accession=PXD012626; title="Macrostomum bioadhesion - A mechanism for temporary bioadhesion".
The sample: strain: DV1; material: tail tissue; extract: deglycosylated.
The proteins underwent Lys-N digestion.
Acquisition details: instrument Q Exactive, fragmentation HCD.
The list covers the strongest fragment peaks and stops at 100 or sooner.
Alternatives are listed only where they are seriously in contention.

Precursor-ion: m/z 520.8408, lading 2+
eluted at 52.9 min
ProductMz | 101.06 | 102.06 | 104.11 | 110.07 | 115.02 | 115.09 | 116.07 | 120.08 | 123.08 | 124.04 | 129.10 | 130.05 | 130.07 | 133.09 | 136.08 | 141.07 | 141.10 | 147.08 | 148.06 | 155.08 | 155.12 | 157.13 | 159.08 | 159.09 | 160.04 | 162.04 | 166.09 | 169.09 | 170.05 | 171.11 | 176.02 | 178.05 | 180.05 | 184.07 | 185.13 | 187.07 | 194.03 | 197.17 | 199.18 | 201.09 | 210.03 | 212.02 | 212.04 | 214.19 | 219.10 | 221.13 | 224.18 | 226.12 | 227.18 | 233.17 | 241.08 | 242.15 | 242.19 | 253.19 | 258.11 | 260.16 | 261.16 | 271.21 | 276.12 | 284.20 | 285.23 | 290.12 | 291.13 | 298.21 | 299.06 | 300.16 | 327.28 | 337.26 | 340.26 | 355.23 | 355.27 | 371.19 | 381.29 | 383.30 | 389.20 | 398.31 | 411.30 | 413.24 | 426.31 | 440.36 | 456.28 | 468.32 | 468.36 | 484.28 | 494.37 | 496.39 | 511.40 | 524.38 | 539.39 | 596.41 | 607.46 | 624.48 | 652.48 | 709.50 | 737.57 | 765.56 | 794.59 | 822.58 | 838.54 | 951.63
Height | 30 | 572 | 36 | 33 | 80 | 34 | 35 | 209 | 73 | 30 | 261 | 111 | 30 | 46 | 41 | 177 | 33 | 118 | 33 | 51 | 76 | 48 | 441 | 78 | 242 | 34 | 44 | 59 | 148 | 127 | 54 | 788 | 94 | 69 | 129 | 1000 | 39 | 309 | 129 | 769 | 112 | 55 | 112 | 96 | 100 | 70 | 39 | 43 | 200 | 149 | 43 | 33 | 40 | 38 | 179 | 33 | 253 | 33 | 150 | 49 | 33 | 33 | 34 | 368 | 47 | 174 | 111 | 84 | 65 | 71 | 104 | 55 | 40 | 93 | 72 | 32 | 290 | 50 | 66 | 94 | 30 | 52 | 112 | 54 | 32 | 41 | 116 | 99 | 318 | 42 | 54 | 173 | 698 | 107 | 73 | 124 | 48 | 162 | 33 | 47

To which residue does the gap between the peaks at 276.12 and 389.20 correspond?
The distance between the peaks is 113.08, which fits the residue mass of leucine or isoleucine (L/I), 113.08.

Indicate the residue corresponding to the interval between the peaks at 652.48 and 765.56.
A gap of 113.08 fits leucine or isoleucine (L/I), residue mass 113.08.

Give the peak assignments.
201.09: y2-H2O+ | 652.48: b6+ | 102.06: E immonium | 298.21: internal LLA | 539.39: b5+ | 411.30: internal ILLA | 258.11: y3-H2O+ | 300.16: internal LGE | 624.48: a6+ | 822.58: b8+ | 276.12: y3+ | 765.56: b7+ | 511.40: a5+ | 468.36: b4+ | 327.28: a3+ | 355.27: b3+ | 219.10: y2+ | 214.19: a2+ | 440.36: a4+ | 337.26: b3-H2O+ | 737.57: a7+ | 389.20: y4+ | 355.23: internal ALLG | 340.26: internal ILL | 371.19: y4-H2O+ | 484.28: y5-H2O+ | 413.24: internal LLGE | 284.20: internal LLG | 794.59: a8+ | 951.63: b9+ | 242.19: b2+ | 224.18: b2-H2O+

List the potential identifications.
{"KILLALLGEA": "99%"}

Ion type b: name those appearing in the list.
b2, b3, b4, b5, b6, b7, b8 and b9.

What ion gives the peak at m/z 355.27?
m/z 355.27 is identified as b3+, representing the first 3 residues (KIL), charge 1+.

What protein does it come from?
Annexin (A0A1I8JGD2), residues 305 to 314 (other genes whose proteins hold it: 1).